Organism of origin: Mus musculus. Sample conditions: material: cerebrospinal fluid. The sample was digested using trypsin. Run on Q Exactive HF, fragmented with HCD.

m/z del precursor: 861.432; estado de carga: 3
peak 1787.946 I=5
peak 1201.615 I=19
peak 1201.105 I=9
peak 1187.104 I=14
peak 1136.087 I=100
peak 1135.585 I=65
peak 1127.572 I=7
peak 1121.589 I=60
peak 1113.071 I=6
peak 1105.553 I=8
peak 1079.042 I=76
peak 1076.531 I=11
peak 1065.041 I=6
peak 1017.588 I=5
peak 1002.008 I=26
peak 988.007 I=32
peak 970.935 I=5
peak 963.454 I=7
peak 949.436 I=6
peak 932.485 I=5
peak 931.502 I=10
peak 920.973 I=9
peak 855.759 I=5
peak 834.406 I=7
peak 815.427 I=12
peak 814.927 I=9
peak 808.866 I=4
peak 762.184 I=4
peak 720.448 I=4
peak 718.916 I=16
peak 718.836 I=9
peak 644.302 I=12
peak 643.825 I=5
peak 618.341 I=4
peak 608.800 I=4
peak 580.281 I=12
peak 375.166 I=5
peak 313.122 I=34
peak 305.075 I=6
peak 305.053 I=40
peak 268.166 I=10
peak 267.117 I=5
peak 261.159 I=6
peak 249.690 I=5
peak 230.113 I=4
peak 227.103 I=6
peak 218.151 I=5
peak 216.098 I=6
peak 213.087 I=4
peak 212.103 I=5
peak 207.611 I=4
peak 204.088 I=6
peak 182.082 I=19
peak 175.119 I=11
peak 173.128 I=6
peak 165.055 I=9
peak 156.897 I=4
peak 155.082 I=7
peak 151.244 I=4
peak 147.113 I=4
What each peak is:
182.082: y(1)
216.098: b(2)
268.166: internal PGI
313.122: y(2)
375.166: internal PNY
580.281: y(5)
643.825: b(11)²⁺
814.927: b(14)²⁺
815.427: b(14)²⁺ 13C
855.759: p-NH3³⁺
931.502: b(8)
1002.008: b(17)²⁺
1079.042: b(19)²⁺
1135.585: b(20)²⁺
1136.087: b(20)²⁺ 13C
1201.105: b(21)²⁺
1201.615: b(21)²⁺ 13C
Sequence: TNTFRPTLPEEVSRPNYPGIMY (confidence 90%)
Elemental formula: C116H176N30O35S | Theoretical neutral mass: 2581.2635 Da | Share of listed intensity explained: 52% | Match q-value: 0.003 | Protein match: Autotaxin (Enpp2, Q9R1E6) | Position in protein: 536-557 | Protein's organism: Mus musculus | Specificity: one end was not made by the enzyme | Residues the ladder does not order: T1-N2, T3-L8, P9-E11, V12-R14, P15-Y17, P18-G19